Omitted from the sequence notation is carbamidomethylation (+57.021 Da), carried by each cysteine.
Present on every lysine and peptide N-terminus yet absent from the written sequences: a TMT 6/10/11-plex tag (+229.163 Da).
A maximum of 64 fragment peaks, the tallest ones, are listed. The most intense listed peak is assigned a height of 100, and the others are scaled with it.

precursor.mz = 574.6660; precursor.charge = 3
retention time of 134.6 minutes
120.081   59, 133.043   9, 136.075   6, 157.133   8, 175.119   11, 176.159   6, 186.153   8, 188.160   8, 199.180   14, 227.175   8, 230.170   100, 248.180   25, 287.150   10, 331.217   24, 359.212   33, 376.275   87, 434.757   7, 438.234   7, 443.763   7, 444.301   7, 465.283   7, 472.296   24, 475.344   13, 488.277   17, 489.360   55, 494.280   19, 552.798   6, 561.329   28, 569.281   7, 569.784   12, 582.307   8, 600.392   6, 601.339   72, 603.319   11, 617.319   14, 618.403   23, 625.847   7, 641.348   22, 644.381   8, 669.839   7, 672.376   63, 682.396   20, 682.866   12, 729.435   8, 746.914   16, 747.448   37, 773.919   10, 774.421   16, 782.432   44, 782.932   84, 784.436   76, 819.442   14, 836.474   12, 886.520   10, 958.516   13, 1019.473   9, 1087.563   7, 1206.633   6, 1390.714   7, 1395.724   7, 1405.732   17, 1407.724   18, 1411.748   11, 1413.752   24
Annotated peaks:
| m/z | ion |
|---|---|
| 376.275 | y1+ +K |
| 489.360 | y2+ +L |
| 618.403 | y3+ +E |
| 747.448 | y4+ +E |
| 561.329 | y7++ +AFR |
| 625.847 | y8++ +E |
| 682.396 | y9++ +L |
| 359.212 | b1+ +E |
| 472.296 | b2+ +L |
| 601.339 | b3+ +E |
| 672.376 | b4+ +A |
| 819.442 | b5+ +F |
| 488.277 | b6++ +R |
| 552.798 | b7++ +E |
| 617.319 | b8++ +E |
| 600.392 | y3-H2O+ |
| 729.435 | y4-H2O+ |
| 886.520 | y5-NH3+ |
| 443.763 | y5-NH3++ |
| 958.516 | b6-NH3+ |
| 1087.563 | b7-NH3+ |
| 331.217 | a1+ |
| 444.301 | a2+ |
| 644.381 | a4+ |
| 120.081 | imm F |
| 230.170 | whole tag |
Leading candidate: ELEAFREELK (prob. 99%)
Formula: C72[13C]8H130N16[15N]2O23; Error: -0.2 ppm; Matched intensity: 55%; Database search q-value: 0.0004; Protein's organism: Homo sapiens; Measured neutral mass: 1720.976 Da

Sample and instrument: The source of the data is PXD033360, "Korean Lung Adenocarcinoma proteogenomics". Sample from Homo sapiens. Sample conditions: material: lung tissue; clinical group: never-smoker lung adenocarcinoma without EGFR or ALK alteration; extract: tryptic peptides, high-pH reversed-phase fraction, global proteome; fraction: 5. Digestion protease: trypsin. Instrument used: Q Exactive. Fragmentation used: HCD.